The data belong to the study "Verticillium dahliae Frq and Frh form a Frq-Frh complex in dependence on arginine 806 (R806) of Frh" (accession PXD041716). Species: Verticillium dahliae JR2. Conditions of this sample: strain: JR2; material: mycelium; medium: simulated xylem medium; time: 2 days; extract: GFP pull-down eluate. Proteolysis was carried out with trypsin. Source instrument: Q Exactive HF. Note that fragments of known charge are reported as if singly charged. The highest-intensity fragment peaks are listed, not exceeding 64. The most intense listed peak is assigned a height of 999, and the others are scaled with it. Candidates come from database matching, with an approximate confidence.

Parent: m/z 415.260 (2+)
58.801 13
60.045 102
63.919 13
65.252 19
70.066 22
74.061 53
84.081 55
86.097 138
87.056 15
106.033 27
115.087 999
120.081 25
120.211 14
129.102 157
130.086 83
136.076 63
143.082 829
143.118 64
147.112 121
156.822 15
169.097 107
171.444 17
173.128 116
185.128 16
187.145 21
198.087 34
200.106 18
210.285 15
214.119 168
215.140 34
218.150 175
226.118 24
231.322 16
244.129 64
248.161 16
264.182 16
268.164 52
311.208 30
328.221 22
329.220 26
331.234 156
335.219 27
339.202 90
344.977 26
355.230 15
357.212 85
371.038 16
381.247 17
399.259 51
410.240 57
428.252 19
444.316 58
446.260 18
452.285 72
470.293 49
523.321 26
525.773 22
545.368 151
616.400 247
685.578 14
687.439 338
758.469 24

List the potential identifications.
  AAAATILAK, 99%

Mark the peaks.
74.061 = immonium T | 84.081 = immonium K-NH3 | 86.097 = immonium L/I | 115.087 = a2+ | 129.102 = y1-H2O+ | 130.086 = y1-NH3+ | 143.082 = b2+ | 147.112 = y1+ | 185.128 = LA internal | 187.145 = TI-CO internal | 214.119 = b3+ | 215.140 = TI internal | 218.150 = y2+ | 226.118 = AAT-H2O internal | 244.129 = AAT internal | 264.182 = y5-H2O++ | 328.221 = TIL internal | 331.234 = y3+ | 335.219 = y7-H2O++ | 357.212 = AATI internal | 399.259 = ATIL internal | 444.316 = y4+ | 545.368 = y5+ | 616.400 = y6+ | 687.439 = y7+ | 758.469 = y8+

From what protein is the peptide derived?
WW domain-containing oxidoreductase (BJF96_g8379, A0AA44WFS7), residues 101 to 109; number of other genes with the same peptide: 1.